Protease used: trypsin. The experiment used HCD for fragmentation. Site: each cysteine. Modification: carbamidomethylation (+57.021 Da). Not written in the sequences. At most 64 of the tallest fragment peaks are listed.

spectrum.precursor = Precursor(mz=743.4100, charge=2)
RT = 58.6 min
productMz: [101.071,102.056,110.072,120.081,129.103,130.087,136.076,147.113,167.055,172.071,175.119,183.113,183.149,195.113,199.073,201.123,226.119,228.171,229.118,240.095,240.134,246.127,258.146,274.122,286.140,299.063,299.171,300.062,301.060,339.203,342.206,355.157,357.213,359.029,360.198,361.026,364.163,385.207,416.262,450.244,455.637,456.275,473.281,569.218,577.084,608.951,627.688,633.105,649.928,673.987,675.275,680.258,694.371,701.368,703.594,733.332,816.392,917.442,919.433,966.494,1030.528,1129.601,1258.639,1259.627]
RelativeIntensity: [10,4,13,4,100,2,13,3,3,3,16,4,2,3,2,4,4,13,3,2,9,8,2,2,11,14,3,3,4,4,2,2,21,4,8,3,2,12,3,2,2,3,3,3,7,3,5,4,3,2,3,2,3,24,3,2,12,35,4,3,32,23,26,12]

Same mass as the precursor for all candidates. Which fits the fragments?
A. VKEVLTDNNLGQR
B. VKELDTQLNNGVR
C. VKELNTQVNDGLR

Candidate A. Compare the matched b and y ions: 13 for A, 5 for B and 5 for C.

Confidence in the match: very likely
Peak labels: {"175.119": "y1", "360.198": "y3", "473.281": "y4", "701.368": "y6", "816.392": "y7", "917.442": "y8", "1030.528": "y9", "1129.601": "y10", "1258.639": "y11", "228.171": "b2", "357.213": "b3", "456.275": "b4", "450.244": "b8^2+", "339.203": "b3-H2O", "201.123": "int(EV-CO)", "229.118": "int(EV)", "240.134": "int(KE-H2O)", "258.146": "int(KE)", "299.171": "int(LGQ)", "101.071": "imm. Q", "102.056": "imm. E"}